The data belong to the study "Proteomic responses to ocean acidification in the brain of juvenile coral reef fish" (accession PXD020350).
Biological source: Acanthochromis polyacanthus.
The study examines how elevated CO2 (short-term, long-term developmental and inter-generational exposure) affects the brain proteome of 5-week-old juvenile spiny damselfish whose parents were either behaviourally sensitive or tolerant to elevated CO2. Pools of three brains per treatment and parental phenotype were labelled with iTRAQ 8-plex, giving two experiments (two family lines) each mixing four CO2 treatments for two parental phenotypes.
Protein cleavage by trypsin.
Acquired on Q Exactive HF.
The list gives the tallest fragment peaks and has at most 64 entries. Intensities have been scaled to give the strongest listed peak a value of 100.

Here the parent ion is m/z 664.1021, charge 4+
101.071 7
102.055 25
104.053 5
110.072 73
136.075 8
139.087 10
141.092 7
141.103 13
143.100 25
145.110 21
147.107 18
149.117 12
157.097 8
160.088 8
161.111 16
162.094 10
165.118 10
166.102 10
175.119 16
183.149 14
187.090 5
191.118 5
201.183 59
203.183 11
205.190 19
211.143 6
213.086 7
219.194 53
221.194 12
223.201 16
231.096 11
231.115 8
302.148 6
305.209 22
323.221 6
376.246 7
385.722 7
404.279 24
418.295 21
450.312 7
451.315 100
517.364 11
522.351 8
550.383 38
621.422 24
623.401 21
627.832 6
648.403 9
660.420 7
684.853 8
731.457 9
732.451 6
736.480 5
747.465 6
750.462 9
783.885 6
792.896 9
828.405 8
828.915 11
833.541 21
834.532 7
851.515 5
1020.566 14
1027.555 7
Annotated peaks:
m/z 101.071: Q immonium
m/z 102.055: E immonium
m/z 110.072: H immonium
m/z 305.209: cleaved tag
m/z 418.295: b1
m/z 451.315: y1
m/z 550.383: y2
m/z 621.422: y3
m/z 627.832: b8++
m/z 660.420: b3
m/z 684.853: b9++
m/z 731.457: b4
m/z 732.451: y4-H2O
m/z 750.462: y4
m/z 783.885: b11-H2O++
m/z 792.896: b11++
m/z 828.405: b12++
m/z 828.915: y12++
m/z 851.515: y5
Suggested sequence: [+304.2054]-LLEAHEEQNSEAFTEAVK[+304.2054]
How sure: confident
Molecular formula: C102[13C]14H185N29[15N]2O39
Cleavages seen: 13 of 17
Residues the ladder does not order: L2-E3, H5-E6, E7-Q8, S10-E11
Another precursor seems to contribute: [+304.2054]-VIMVTGDHPITAK[+304.2054] (3+, m/z 664.06): b2 517.364, y2 522.351, y3 623.401, b3 648.403, y4 736.480, b4 747.465, y5 833.541, b7 1020.566